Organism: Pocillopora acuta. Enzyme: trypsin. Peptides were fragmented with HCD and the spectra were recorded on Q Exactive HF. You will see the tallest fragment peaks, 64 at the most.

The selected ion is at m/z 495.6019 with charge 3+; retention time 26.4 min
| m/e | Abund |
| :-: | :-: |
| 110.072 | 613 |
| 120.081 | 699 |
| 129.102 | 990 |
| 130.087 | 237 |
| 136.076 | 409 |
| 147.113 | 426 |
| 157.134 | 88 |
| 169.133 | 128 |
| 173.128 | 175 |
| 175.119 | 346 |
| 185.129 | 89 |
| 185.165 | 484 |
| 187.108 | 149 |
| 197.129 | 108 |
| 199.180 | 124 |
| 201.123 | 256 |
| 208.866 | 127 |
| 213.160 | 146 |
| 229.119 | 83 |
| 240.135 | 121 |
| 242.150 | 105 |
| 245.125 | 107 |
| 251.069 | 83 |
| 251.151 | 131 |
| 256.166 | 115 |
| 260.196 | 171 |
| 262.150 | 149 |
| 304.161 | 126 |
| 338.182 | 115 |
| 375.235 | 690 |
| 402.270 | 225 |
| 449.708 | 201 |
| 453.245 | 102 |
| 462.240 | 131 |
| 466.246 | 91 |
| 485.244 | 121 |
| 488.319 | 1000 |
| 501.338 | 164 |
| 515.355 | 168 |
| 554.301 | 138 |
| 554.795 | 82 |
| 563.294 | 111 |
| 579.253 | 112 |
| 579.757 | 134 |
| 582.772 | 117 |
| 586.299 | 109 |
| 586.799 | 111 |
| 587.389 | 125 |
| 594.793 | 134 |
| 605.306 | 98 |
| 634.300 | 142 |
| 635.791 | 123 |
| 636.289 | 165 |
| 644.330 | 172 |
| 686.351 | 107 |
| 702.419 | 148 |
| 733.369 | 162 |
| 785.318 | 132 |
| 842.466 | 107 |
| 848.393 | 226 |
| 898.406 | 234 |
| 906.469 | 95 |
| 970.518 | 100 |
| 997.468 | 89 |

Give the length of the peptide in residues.
13 amino acid residues.

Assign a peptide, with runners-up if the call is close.
LSIHQGM(ox)DVILSR - firm

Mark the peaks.
  110.072 imm H
  173.128 a2
  175.119 y1
  201.123 b2
  245.125 y2-NH3
  262.150 y2
  338.182 internal SIH
  375.235 y3
  449.708 b8++
  488.319 y4
  554.301 y10-CH4SO++
  586.299 y10++
  586.799 y10++ isotope
  587.389 y5
  686.351 y12++
  702.419 y6
  898.406 b8
  906.469 y8
  997.468 b9

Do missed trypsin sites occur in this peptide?
Zero missed sites.

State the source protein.
Fascin (pdam_00005405, A0A3M6U3G6, Pocillopora damicornis), residues 265 to 277; the same sequence is also encoded elsewhere (other genes: 1).

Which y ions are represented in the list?
y1, y2, y3, y4, y5, y6, y8, y10 and y12.